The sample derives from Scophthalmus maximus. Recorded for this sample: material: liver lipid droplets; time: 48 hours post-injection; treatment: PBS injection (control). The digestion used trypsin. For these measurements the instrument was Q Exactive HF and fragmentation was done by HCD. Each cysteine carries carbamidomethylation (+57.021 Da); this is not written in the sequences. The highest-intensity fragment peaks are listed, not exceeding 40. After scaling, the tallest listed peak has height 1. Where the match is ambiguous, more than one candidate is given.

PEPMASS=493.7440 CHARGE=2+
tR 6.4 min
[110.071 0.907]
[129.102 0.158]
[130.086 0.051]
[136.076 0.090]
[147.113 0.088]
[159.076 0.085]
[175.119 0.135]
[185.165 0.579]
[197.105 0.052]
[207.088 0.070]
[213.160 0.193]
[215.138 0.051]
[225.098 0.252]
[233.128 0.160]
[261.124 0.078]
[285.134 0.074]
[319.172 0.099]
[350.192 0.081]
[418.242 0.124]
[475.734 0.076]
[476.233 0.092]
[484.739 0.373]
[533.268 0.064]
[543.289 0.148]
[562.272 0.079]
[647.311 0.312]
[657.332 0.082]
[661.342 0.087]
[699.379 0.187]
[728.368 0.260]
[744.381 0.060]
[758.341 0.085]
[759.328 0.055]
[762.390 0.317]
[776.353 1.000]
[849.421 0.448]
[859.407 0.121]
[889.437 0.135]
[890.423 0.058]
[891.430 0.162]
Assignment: HSTVSGWGR
Assignment confidence: 99%
Mods: none | Calculated mass: 985.4730 Da
Peaks accounted for:
[110.071 0.907] (Imm-H)
[129.102 0.158] (?)
[130.086 0.051] (?)
[136.076 0.090] (?)
[147.113 0.088] (?)
[159.076 0.085] (?)
[175.119 0.135] (y1)
[185.165 0.579] (?)
[197.105 0.052] (a2)
[207.088 0.070] (b2-H2O)
[213.160 0.193] (?)
[215.138 0.051] (?)
[225.098 0.252] (b2)
[233.128 0.160] (?)
[261.124 0.078] (?)
[285.134 0.074] (b6++)
[319.172 0.099] (?)
[350.192 0.081] (?)
[418.242 0.124] (?)
[475.734 0.076] (?)
[476.233 0.092] (?)
[484.739 0.373] (precursor-H2O++)
[533.268 0.064] (?)
[543.289 0.148] (?)
[562.272 0.079] (y5)
[647.311 0.312] (?)
[657.332 0.082] (?)
[661.342 0.087] (y6)
[699.379 0.187] (?)
[728.368 0.260] (?)
[744.381 0.060] (y7-H2O)
[758.341 0.085] (?)
[759.328 0.055] (?)
[762.390 0.317] (y7)
[776.353 1.000] (?)
[849.421 0.448] (y8)
[859.407 0.121] (?)
[889.437 0.135] (?)
[890.423 0.058] (?)
[891.430 0.162] (?)